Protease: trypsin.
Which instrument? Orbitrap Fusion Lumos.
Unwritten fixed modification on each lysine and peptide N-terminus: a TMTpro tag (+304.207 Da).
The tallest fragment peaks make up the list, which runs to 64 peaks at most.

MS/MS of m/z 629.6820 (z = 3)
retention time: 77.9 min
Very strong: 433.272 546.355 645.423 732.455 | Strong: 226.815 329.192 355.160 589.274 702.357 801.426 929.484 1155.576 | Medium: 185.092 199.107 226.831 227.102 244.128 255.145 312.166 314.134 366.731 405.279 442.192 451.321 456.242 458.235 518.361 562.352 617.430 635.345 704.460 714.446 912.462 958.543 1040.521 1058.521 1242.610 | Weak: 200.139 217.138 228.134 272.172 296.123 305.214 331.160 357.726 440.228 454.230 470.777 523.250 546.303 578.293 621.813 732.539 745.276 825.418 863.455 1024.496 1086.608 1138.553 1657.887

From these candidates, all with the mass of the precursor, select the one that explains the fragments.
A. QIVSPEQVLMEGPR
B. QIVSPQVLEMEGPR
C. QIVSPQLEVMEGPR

QIVSPEQVLMEGPR, labeled A. Matched b and y ions stand at 18 for A, 13 for B and 13 for C.

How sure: confident, 99%
Fragment assignments: 185.092 internal SP | 199.107 internal PE-CO | 200.139 internal QV-CO | 227.102 internal PE | 228.134 internal QV | 255.145 y2-NH3 | 272.172 y2 | 296.123 internal SPE-H2O | 305.214 cleaved tag | 312.166 y3-NH3 | 314.134 internal SPE | 329.192 y3 | 355.160 internal PEQ | 405.279 a1 | 433.272 b1 | 440.228 y4-H2O | 442.192 internal SPEQ | 454.230 internal PEQV | 456.242 y8-H2O++ | 458.235 y4 | 518.361 a2 | 546.355 b2 | 578.293 y10++ | 589.274 y5 | 617.430 a3 | 621.813 y11++ | 645.423 b3 | 702.357 y6 | 704.460 a4 | 714.446 b4-H2O | 732.455 b4 | 801.426 y7 | 912.462 y8-NH3 | 929.484 y8 | 958.543 b6 | 1040.521 y9-H2O | 1058.521 y9 | 1086.608 b7 | 1138.553 y10-NH3 | 1155.576 y10 | 1242.610 y11